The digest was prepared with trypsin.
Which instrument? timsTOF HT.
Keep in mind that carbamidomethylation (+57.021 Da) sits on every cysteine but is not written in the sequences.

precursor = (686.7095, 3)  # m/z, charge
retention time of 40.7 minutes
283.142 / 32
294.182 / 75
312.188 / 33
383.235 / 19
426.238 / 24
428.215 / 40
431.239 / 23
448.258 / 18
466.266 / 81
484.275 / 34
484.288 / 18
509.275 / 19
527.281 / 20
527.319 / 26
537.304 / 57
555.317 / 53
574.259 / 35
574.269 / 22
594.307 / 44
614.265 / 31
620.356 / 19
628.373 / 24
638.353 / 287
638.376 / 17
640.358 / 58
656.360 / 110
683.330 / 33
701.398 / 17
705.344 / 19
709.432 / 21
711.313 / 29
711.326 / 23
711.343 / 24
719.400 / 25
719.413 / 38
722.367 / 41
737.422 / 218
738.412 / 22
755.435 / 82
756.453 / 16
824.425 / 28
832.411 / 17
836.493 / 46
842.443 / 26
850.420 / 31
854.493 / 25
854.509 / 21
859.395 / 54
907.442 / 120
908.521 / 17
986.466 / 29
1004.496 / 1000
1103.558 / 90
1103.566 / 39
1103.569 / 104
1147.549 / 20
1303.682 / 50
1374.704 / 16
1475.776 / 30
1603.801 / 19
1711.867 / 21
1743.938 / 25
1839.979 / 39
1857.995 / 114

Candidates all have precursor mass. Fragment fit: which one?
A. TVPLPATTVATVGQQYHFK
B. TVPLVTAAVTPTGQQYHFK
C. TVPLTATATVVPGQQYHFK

(C)
Tally of matched b and y ions: 8 for A, 8 for B and 14 for C.

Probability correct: 0.98
Fragment assignments:
mz,ion
283.14,internal PGQ
294.18,y2
431.24,y3
484.28,internal PLTAT
555.32,internal PLTATA
594.31,y4
705.34,y5-NH3
711.33,internal PGQQYH
722.37,y5
737.42,b8-H2O
755.44,b8
824.43,y15++
850.42,y6
907.44,y7
1004.50,y8
1103.57,y9
1303.68,y11
1374.70,y12
1475.78,y13
1743.94,y16-NH3
1839.98,y17-H2O
1858.00,y17